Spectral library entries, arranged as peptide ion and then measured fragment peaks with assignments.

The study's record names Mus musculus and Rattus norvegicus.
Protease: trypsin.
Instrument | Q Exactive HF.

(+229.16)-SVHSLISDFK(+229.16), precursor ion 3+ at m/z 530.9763
pk 110.071 98 [H immonium]
pk 120.080 30 [F immonium]
pk 136.075 32
pk 173.127 11
pk 175.118 15
pk 186.152 7
pk 188.159 8
pk 230.169 100 [whole tag]
pk 263.169 10
pk 277.167 42 [b3++]
pk 287.190 17
pk 289.205 11 [a1]
pk 297.680 9
pk 298.700 8
pk 301.242 6
pk 306.686 10
pk 311.677 52 [b4-H2O++]
pk 315.257 6
pk 317.200 53 [b1]
pk 319.724 7
pk 320.682 63 [b4++]
pk 329.236 9
pk 343.252 11
pk 354.221 16
pk 358.263 20 [y1-H2O]
pk 363.226 21
pk 368.219 26 [b5-H2O++]
pk 373.185 7
pk 375.270 6
pk 376.273 70 [y1]
pk 377.224 20 [b5++]
pk 381.190 7
pk 386.258 40
pk 388.273 30 [a2]
pk 398.195 6
pk 400.274 13
pk 416.268 84 [b2]
pk 433.294 26
pk 435.201 16
pk 442.319 16
pk 463.305 8
pk 467.173 11
pk 471.219 15
pk 471.347 6
pk 499.341 83
pk 513.228 11
pk 523.341 41 [y2]
pk 525.334 9 [a3]
pk 541.388 22
pk 553.326 15 [b3]
pk 591.365 7
pk 598.408 13
pk 622.348 10 [b4-H2O]
pk 638.367 21 [y3]
pk 640.357 11 [b4]
pk 648.384 17
pk 669.448 9
pk 715.464 7
pk 719.419 16
pk 725.399 62 [y4]
pk 726.468 17
pk 743.460 14
pk 753.439 7 [b5]
pk 838.483 23 [y5]
Certainty: 99%

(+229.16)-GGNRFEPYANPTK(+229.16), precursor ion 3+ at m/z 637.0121
pk 110.071 4
pk 112.086 7 [R-NH3 immonium]
pk 115.086 9
pk 120.080 26 [F immonium]
pk 136.075 19 [Y immonium]
pk 158.091 8
pk 175.118 10
pk 186.152 7
pk 188.158 14
pk 212.101 8 [internal-NP]
pk 230.169 100 [whole tag]
pk 233.127 20 [internal-PY-CO]
pk 246.154 23
pk 261.121 9 [internal-PY]
pk 287.189 10 [b1]
pk 287.690 10 [y3++]
pk 293.682 7
pk 294.117 7
pk 307.680 15 [b4++]
pk 332.157 3 [internal-PYA]
pk 344.211 10 [b2]
pk 349.147 3 [internal-YAN]
pk 376.273 27 [y1]
pk 377.236 6
pk 430.258 7 [a3]
pk 431.736 18
pk 445.735 42 [b6++]
pk 456.262 6
pk 458.252 12 [b3]
pk 475.281 15
pk 477.320 12 [y2]
pk 561.797 11
pk 569.332 10
pk 574.372 49 [y3]
pk 575.792 10 [b8++]
pk 597.327 34 [b4-NH3]
pk 604.349 6
pk 605.325 7
pk 611.312 12 [b9++]
pk 622.338 7
pk 631.337 18 [p-NH3+++]
pk 660.320 6
pk 668.333 23 [b10++]
pk 671.343 9
pk 677.319 6
pk 688.414 14 [y4]
pk 712.348 6
pk 716.399 16
pk 738.391 7
pk 744.394 10 [b5-NH3]
pk 759.453 10 [y5]
pk 776.388 7
pk 785.792 7
pk 840.433 6
pk 845.439 8
pk 851.476 4
pk 867.445 6
pk 868.445 6
pk 873.436 31 [b6-NH3]
pk 875.954 11
pk 876.452 36
pk 890.459 7 [b6]
pk 1019.563 17 [y7]
pk 1335.653 6 [b10]
Certainty: 99%

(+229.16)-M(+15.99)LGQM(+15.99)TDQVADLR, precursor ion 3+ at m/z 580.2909
pk 110.071 14
pk 112.086 6 [R-NH3 immonium]
pk 115.086 6
pk 116.070 11
pk 120.080 24
pk 136.075 19
pk 143.117 6
pk 147.112 10
pk 156.112 6
pk 157.133 23
pk 158.091 16 [y1-NH3]
pk 171.076 5
pk 175.118 45 [y1]
pk 181.060 9
pk 183.112 6
pk 185.091 6
pk 185.128 24
pk 188.158 6
pk 201.122 10
pk 214.117 6
pk 230.169 85 [whole tag]
pk 241.153 11
pk 244.091 6
pk 255.107 5
pk 255.143 29
pk 262.084 11
pk 269.148 10
pk 271.175 15 [y2-NH3]
pk 272.170 15
pk 282.670 6
pk 285.211 10
pk 288.201 100 [y2]
pk 310.173 12
pk 313.205 17
pk 361.151 13
pk 376.272 24
pk 377.203 32 [b1]
pk 403.227 10 [y3]
pk 411.704 16
pk 426.288 14 [b2-CH4SO]
pk 474.264 22 [y4]
pk 483.311 10 [b3-CH4SO]
pk 490.287 15 [b2]
pk 500.336 17
pk 516.290 64
pk 520.327 14
pk 547.308 23 [b3]
pk 573.331 22 [y5]
pk 583.372 12
pk 587.341 11
pk 600.271 20
pk 611.367 23 [b4-CH4SO]
pk 615.358 12
pk 675.366 34 [b4]
pk 684.364 12 [y6-NH3]
pk 698.393 5
pk 701.389 17 [y6]
pk 812.437 14
pk 816.415 12 [y7]
pk 848.428 10
pk 849.435 13
pk 876.430 19
pk 917.465 13 [y8]
pk 975.501 12
Certainty: 99%

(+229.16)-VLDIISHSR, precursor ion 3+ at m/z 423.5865
pk 110.067 1
pk 110.071 19 [H immonium]
pk 112.086 1 [R-NH3 immonium]
pk 122.071 2
pk 152.081 1
pk 158.091 2 [y1-NH3]
pk 166.060 1
pk 167.092 3
pk 175.118 13 [y1]
pk 179.092 3
pk 188.159 1
pk 195.086 3
pk 197.102 6 [internal-SH-CO]
pk 199.179 1
pk 200.107 5 [y3++]
pk 201.122 1 [internal-IS]
pk 207.086 2 [internal-SH-H2O]
pk 208.070 3
pk 225.097 26 [internal-SH]
pk 230.169 25 [whole tag]
pk 243.623 5 [y4++]
pk 262.149 12 [y2]
pk 301.242 14 [a1]
pk 312.128 3 [internal-SHS]
pk 329.236 26 [b1]
pk 364.170 1
pk 399.207 11 [y3]
pk 442.320 13 [b2]
pk 451.202 1
pk 468.228 4 [y4-H2O]
pk 469.212 2 [y4-NH3]
pk 485.361 4
pk 486.239 57 [y4]
pk 494.855 1
pk 556.347 2
pk 557.346 100 [b3]
pk 599.323 18 [y5]
pk 642.435 4 [a4]
pk 670.430 26 [b4]
pk 783.514 1 [b5]
Certainty: 99%

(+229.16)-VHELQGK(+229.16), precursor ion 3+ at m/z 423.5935
pk 110.067 2
pk 110.071 44 [H immonium]
pk 136.075 2
pk 147.112 8
pk 173.149 4
pk 175.118 2
pk 175.155 2
pk 176.159 3
pk 186.152 3
pk 188.159 5
pk 197.128 2
pk 211.656 2
pk 215.137 3
pk 219.154 2
pk 219.654 37
pk 229.165 2
pk 230.169 100 [whole tag]
pk 233.651 24 [b2++]
pk 233.662 2
pk 242.148 2 [internal-LQ]
pk 246.179 3
pk 247.196 3
pk 249.097 4 [internal-HE-H2O]
pk 267.107 3 [internal-HE]
pk 272.174 4
pk 284.175 19
pk 298.172 43 [b3++]
pk 301.242 41 [a1]
pk 328.234 3
pk 329.237 66 [b1]
pk 331.710 4
pk 340.717 4
pk 354.714 9 [b4++]
pk 359.210 12
pk 376.273 23 [y1]
pk 417.588 4 [p-H2O+++]
pk 418.743 5 [b5++]
pk 433.294 71 [y2]
pk 438.300 14 [a2]
pk 465.290 3
pk 466.265 4
pk 466.295 68 [b2]
pk 472.294 10
pk 479.800 4
pk 517.949 2
pk 544.326 30 [y3-NH3]
pk 561.353 43 [y3]
pk 567.344 7 [a3]
pk 595.336 49 [b3]
pk 601.338 20
pk 674.436 8 [y4]
pk 687.440 3
pk 700.402 4
pk 708.421 15 [b4]
Certainty: 99%

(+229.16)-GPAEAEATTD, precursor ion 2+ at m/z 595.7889
pk 110.071 4
pk 120.080 3
pk 134.044 4 [y1]
pk 136.075 4
pk 139.086 3
pk 155.080 19 [internal-AT-H2O]
pk 157.096 4
pk 167.054 4
pk 167.081 3
pk 169.096 6 [internal-PA]
pk 173.091 5 [internal-AT]
pk 173.149 4
pk 175.107 4 [internal-TT-CO]
pk 175.118 11
pk 176.159 3
pk 178.627 3
pk 181.096 3
pk 183.075 4 [internal-AE-H2O]
pk 185.091 28 [internal-TT-H2O]
pk 188.159 4
pk 201.086 13 [internal-AE]
pk 203.101 6 [internal-TT]
pk 210.123 3
pk 212.102 4
pk 213.086 5
pk 217.080 7 [y2-H2O]
pk 226.118 4
pk 229.128 3
pk 230.169 55 [whole tag]
pk 230.179 3
pk 235.091 38 [y2]
pk 239.094 5
pk 251.101 3
pk 259.195 4 [a1]
pk 266.112 3
pk 270.108 3
pk 284.124 4
pk 285.008 19
pk 287.004 19
pk 287.190 21 [b1]
pk 299.060 12
pk 300.117 26
pk 301.059 3
pk 328.183 6
pk 355.068 7
pk 357.065 18
pk 376.273 4
pk 392.703 13
pk 427.284 26 [a3]
pk 455.279 41 [b3]
pk 469.739 5
pk 556.325 30 [a4]
pk 577.777 6
pk 578.279 11
pk 584.320 100 [b4]
pk 627.364 13 [a5]
pk 655.358 67 [b5]
pk 681.398 32
pk 756.405 16 [a6]
pk 784.399 82 [b6]
pk 855.437 57 [b7]
pk 938.474 22 [b8-H2O]
pk 956.483 13 [b8]
pk 1092.575 6
Certainty: 99%